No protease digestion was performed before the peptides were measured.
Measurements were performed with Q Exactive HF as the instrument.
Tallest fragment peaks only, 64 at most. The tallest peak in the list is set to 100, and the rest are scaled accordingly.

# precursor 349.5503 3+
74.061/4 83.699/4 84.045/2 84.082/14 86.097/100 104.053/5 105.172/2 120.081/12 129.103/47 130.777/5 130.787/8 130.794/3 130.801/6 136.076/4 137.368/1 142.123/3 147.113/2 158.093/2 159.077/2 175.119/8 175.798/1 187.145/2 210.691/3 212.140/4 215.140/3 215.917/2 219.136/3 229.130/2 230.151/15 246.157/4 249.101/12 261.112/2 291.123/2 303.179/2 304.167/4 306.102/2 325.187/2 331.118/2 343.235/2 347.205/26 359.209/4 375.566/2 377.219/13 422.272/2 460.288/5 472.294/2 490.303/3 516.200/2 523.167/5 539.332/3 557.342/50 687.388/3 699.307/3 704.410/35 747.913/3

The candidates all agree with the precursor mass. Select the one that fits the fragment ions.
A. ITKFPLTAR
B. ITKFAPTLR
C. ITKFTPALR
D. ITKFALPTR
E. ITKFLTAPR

A = ITKFPLTAR.

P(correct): 0.99
Ions assigned:
- 74.06: imm T
- 84.08: imm K-NH3
- 86.10: imm L/I
- 120.08: imm F
- 158.09: y1-NH3
- 175.12: y1
- 187.15: a2
- 212.14: internal-TK-H2O
- 215.14: b2
- 229.13: y2-NH3
- 230.15: internal-TK
- 246.16: y2
- 343.24: b3
- 347.21: y3
- 359.21: internal-TKF-H2O
- 377.22: internal-TKF
- 460.29: y4
- 472.29: b4-H2O
- 490.30: b4
- 539.33: y5-H2O
- 557.34: y5
- 687.39: y6-NH3
- 704.41: y6